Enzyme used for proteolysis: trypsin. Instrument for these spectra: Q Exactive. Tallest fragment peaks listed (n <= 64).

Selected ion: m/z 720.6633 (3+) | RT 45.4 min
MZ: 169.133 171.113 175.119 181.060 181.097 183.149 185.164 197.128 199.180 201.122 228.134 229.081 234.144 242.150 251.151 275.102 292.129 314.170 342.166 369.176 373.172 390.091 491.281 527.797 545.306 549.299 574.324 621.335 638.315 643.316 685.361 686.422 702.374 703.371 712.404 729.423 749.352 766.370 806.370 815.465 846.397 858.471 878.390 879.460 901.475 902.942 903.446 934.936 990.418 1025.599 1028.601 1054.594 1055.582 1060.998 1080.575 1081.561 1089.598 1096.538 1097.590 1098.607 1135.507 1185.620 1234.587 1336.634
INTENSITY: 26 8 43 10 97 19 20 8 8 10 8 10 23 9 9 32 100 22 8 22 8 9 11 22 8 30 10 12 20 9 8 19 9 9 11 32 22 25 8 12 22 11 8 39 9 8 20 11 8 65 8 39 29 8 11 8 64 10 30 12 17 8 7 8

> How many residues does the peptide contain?
18 residues.

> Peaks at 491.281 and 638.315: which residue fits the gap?
Spacing 147.034 -> methionine (M) with oxidation, residue mass 147.035.

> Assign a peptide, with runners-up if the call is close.
YQLGSDC[+57.0215]SC[+57.0215]PILQM[+15.9949]KESK
Est. probability: 99%

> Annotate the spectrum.
234.14 y2; 275.10 b2-NH3; 292.13 b2; 373.17 internal LGSD; 491.28 y4; 545.31 y9 2+; 638.32 y5; 702.37 y6-CH4SO; 749.35 y6-NH3; 766.37 y6; 806.37 y13 2+; 815.47 y7-CH4SO; 878.39 y15 2+; 879.46 y7; 934.94 y16 2+; 1025.60 y9-CH4SO; 1089.60 y9; 1336.63 y11

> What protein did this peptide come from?
Alpha-2-macroglobulin (DPMN_107739, A0A9D4K7I7), residues 1697 to 1714.

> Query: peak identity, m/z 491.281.
The peak at m/z 491.281 is the ion y4, which here means the last 4 residues (KESK), charge 1+.

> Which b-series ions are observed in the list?
b2.

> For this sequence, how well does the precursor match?
The mass error is -0.8 ppm, as the calculated m/z is 720.6638.